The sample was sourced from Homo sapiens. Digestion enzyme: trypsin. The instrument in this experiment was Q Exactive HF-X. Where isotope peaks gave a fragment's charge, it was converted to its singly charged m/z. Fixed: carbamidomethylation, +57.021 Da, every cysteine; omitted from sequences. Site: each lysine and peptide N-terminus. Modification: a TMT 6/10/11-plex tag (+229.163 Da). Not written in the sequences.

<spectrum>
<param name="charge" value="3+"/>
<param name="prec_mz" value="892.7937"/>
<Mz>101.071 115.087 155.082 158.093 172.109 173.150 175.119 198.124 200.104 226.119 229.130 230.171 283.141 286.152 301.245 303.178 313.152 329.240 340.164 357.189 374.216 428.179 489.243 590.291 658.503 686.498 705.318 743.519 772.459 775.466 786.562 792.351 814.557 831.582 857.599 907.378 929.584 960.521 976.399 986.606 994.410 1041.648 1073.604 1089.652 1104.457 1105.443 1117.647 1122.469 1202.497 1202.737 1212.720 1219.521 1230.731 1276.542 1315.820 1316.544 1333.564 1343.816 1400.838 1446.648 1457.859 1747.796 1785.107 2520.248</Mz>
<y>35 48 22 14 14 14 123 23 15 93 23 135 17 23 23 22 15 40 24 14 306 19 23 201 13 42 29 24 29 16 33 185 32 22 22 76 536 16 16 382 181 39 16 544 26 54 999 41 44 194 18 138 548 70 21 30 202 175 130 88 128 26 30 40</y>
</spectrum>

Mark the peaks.
* 101.071 = immonium Q
* 155.082 = internal-GP
* 158.093 = y(1)-NH3
* 172.109 = internal-AQ-CO
* 175.119 = y(1)
* 198.124 = internal-PQ-CO
* 200.104 = internal-AQ
* 226.119 = internal-PQ
* 230.171 = whole tag
* 283.141 = internal-GPQ
* 286.152 = y(2)-NH3
* 301.245 = a(1)
* 303.178 = y(2)
* 313.152 = internal-PQS
* 329.240 = b(1)
* 340.164 = internal-GGPQ
* 357.189 = y(3)-NH3
* 374.216 = y(3)
* 428.179 = internal-PQSD
* 489.243 = y(4)
* 590.291 = y(5)
* 658.503 = a(2)
* 686.498 = b(2)
* 705.318 = y(6)
* 743.519 = b(3)
* 786.562 = a(4)
* 792.351 = y(7)
* 814.557 = b(4)
* 907.378 = y(8)
* 929.584 = b(5)
* 976.399 = y(9)-H2O
* 986.606 = b(6)
* 994.410 = y(9)
* 1089.652 = a(7)
* 1104.457 = y(10)-H2O
* 1105.443 = y(10)-NH3
* 1117.647 = b(7)
* 1122.469 = y(10)
* 1202.497 = y(11)-NH3
* 1202.737 = a(8)
* 1212.720 = b(8)-H2O
* 1219.521 = y(11)
* 1230.731 = b(8)
* 1276.542 = y(12)
* 1315.820 = a(9)
* 1316.544 = y(13)-NH3
* 1333.564 = y(13)
* 1343.816 = b(9)
* 1400.838 = b(10)
* 1446.648 = y(14)
* 1457.859 = b(11)
* 1747.796 = y(17)

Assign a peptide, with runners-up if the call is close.
  VKGADGMILGGPQSDSDTDAQR [0.99]

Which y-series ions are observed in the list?
y1, y2, y3, y4, y5, y6, y7, y8, y9, y10, y11, y12, y13, y14 and y17.

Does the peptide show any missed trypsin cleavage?
1 altogether: after K2.

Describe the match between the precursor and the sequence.
Since the calculated m/z is 892.7936, the error works out to +0.1 ppm.